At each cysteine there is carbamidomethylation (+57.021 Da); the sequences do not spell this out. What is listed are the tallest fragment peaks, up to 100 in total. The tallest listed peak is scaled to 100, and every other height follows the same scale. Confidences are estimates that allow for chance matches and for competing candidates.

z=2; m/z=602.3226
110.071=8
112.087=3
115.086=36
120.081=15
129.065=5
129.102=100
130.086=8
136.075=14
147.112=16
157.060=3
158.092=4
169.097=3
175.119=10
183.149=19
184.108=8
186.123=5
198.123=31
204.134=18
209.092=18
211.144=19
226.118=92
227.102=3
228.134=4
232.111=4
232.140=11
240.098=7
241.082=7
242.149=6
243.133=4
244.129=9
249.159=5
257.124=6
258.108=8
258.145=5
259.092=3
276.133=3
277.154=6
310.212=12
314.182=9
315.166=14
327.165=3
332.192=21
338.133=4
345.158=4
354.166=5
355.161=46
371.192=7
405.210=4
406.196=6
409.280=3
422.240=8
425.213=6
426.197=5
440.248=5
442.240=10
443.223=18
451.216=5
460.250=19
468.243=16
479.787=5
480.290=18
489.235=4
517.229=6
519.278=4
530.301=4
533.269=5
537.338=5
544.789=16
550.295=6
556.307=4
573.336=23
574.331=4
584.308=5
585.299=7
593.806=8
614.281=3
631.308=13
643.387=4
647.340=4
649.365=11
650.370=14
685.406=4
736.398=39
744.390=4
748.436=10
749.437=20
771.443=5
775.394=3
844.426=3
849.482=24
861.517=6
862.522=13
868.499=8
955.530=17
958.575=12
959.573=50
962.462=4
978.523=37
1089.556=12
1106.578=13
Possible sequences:
#1 PQEIYIQQGK 0.99
Modified residues: none; Chemical formula: C54H86N14O17; Calculated mass: 1202.6295 Da; Error: +0.9 ppm; Intensity explained: 61%; Backbone bonds with an ion: 9 of 9; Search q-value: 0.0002; Precursor neutral mass: 1202.631 Da
What each peak is: 129.102 (y1-H2O), 226.118 (b2), 355.161 (b3), 736.398 (y6), 978.523 (y8), 198.123 (a2), 849.482 (y7), 573.336 (y5), 332.192 (y3), 460.250 (y4), 209.092 (b2-NH3), 204.134 (y2), 443.223 (y4-NH3), 147.112 (y1), 468.243 (b4), 544.789 (y9-H2O++), 315.166 (y3-NH3), 136.075 (Imm-Y), 631.308 (b5), 1106.578 (y9), 1089.556 (y9-NH3), 442.240 (y4-H2O), 314.182 (y3-H2O), 130.086 (y1-NH3), 258.108 (internal QE), 593.806 (prec-NH3++), 371.192 (internal QEI), 240.098 (internal QE-H2O), 406.196 (internal EIY), 257.124 (internal QQ), 242.149 (internal IQ), 277.154 (internal IY), 249.159 (internal IY-CO), 186.123 (y2-H2O), 533.269 (internal YIQQ), 451.216 (b4-NH3), 440.248 (a4), 744.390 (b6), 243.133 (internal EI), 556.307 (y5-NH3), 338.133 (b3-NH3), 405.210 (internal YIQ), 519.278 (internal EIYI), 327.165 (a3), 614.281 (b5-NH3)

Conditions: Experimental condition: organism: Glycine max; material: soybean protein isolate; extract: alkaline extraction, acid precipitation, soluble at pH 7.2, ultrafiltration 3 kDa. Peptides were generated by digestion with trypsin. Acquired on Orbitrap Exploris 480 with HCD.